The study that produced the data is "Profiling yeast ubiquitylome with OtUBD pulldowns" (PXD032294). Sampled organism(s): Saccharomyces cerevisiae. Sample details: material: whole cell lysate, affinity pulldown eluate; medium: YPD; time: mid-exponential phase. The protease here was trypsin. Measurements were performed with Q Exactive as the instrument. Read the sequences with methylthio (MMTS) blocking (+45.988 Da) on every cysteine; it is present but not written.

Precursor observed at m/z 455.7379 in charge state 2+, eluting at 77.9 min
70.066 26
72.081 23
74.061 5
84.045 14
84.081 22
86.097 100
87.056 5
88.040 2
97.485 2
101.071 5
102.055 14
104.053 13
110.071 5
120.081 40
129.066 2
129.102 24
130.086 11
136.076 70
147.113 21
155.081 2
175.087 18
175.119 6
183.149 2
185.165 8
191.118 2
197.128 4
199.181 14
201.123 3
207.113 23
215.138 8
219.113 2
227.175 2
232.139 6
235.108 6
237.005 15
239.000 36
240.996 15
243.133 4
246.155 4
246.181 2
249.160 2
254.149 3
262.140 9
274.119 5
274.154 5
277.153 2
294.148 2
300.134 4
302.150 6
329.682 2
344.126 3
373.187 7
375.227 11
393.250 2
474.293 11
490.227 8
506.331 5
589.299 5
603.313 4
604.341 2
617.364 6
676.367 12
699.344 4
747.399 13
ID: IENIFM(ox)K [about even]; or FSSNVVEK as its M+1 isotope [less likely]
Another sequence also explains some of the peaks.
Observed mass: 909.461 Da
Peak labels (top candidate): y1 at 147.11 | y2 at 294.15 | b2 at 243.13 | y1-18 at 129.10 | y1-17 at 130.09 | y5-64 at 604.34 | a2 at 215.14 | imm E-18 at 84.05 | imm K-17 at 84.08 | imm L/I at 86.10 | imm N at 87.06 | imm E at 102.06 | imm M at 104.05 | imm F at 120.08